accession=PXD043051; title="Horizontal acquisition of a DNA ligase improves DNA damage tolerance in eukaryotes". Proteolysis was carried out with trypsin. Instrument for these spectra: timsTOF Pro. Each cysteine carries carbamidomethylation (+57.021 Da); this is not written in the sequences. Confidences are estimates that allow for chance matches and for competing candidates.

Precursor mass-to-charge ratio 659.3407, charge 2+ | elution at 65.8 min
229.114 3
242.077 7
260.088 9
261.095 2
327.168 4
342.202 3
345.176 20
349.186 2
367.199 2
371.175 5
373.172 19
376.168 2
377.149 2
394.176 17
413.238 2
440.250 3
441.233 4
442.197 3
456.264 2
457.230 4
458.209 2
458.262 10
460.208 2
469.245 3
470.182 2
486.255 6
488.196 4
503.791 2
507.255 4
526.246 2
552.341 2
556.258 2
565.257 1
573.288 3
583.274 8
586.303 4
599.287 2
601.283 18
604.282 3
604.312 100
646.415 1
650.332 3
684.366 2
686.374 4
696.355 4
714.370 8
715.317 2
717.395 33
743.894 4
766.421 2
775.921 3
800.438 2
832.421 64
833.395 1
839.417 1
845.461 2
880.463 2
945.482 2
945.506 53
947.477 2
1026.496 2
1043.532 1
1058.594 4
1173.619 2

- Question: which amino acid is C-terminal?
  Lysine [K].

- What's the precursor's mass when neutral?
  1316.667 Da, from (m/z − 1.00728) × 2.

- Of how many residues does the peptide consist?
  The peptide is 12 residues long.

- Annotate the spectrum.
  242.077 b3-H2O, 260.088 b3, 342.202 internal-DIL, 345.176 a4, 371.175 internal-PLC, 373.172 b4, 376.168 y3-H2O, 377.149 y3-NH3, 394.176 y3, 457.230 internal-DILD, 458.209 internal-PLCS, 458.262 a5, 486.255 b5, 507.255 y4, 573.288 a6, 583.274 b6-H2O, 586.303 y5-H2O, 601.283 b6, 604.312 y5, 650.332 precursor-H2O^2, 686.374 a7, 696.355 b7-H2O, 714.370 b7, 717.395 y6, 832.421 y7, 945.506 y8, 1058.594 y9, 1173.619 y10

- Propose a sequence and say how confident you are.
  GSDILDIPLCSK (confidence 0.99)